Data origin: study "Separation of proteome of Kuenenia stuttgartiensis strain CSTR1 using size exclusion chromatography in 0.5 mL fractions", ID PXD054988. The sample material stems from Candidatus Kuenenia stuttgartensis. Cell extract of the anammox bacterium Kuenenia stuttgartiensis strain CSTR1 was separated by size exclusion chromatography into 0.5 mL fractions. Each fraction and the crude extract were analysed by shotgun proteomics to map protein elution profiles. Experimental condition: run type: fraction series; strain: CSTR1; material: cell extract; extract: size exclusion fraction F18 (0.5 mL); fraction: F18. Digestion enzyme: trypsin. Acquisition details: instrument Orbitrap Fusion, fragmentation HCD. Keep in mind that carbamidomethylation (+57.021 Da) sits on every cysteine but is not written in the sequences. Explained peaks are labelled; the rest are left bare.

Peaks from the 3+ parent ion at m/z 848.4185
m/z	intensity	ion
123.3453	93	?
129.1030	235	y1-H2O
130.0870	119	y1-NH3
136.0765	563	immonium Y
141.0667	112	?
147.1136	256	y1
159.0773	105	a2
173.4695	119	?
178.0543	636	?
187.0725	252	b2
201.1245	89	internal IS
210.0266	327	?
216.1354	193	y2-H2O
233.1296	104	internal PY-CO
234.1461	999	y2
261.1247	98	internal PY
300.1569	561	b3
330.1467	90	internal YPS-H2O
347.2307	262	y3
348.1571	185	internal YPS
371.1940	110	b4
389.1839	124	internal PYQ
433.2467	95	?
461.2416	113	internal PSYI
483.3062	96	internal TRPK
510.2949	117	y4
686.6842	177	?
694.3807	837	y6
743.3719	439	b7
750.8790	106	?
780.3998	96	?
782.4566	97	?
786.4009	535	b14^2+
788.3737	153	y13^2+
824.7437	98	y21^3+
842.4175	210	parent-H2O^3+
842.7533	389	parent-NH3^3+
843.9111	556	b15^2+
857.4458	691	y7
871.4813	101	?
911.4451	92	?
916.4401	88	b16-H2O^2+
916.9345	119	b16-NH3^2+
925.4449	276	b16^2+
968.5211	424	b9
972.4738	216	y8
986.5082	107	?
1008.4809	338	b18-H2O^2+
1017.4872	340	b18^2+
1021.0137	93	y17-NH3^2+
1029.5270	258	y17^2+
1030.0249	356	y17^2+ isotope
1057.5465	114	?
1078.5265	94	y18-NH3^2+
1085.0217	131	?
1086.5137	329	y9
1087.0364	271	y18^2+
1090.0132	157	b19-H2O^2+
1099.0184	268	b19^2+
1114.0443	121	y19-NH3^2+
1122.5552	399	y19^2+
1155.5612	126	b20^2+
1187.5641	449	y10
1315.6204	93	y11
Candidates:
#1 ADLADTRPKPYQTNDYPSYISK | high
Chemical formula: C113H171N29O38
Theoretical neutral mass: 2542.2340 Da
Precursor error: -0.1 ppm
Intensity explained: 85%
Cleavages seen: 17 of 21
Source protein: PIN domain-containing protein (KsCSTR_08980, Q1PZ55)
Location: 40-61
Protein's organism: Kuenenia stuttgartiensis